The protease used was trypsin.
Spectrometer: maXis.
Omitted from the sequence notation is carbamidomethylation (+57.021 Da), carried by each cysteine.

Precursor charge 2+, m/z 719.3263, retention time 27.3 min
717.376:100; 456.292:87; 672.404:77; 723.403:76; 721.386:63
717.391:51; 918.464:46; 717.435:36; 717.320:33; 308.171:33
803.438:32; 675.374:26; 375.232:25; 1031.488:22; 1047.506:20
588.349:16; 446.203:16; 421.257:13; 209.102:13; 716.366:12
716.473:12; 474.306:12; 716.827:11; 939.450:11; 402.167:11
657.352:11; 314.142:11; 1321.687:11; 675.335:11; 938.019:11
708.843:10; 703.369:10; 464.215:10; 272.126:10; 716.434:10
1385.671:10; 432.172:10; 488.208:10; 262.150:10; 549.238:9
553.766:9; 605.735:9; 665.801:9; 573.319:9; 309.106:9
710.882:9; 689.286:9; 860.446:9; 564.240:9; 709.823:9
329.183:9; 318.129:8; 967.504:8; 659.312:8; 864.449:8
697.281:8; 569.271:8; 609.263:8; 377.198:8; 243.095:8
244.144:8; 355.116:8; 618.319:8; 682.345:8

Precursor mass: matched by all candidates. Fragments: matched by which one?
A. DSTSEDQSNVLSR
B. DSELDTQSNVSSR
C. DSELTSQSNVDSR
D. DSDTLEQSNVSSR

A

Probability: 0.99
Marked peaks: y(2)-H2O = 244.14; y(2) = 262.15; internal TSE = 318.13; y(6)-H2O^2 = 329.18; y(3) = 375.23; y(4)-H2O = 456.29; y(4) = 474.31; y(5) = 588.35; y(6) = 675.37; y(7) = 803.44; y(8) = 918.46; y(9) = 1047.51